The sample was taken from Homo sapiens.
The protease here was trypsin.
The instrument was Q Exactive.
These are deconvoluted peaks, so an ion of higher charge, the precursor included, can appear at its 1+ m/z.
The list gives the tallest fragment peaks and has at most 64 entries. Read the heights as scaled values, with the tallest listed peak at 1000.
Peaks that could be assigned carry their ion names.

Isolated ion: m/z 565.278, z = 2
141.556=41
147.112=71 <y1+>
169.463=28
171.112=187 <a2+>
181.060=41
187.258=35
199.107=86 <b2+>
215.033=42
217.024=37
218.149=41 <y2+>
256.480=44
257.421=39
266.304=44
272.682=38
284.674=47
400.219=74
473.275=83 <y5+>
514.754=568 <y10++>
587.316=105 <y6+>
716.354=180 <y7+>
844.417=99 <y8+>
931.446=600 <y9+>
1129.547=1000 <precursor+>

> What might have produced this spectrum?
TPSQENGPTAK - secure

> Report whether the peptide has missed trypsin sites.
None present.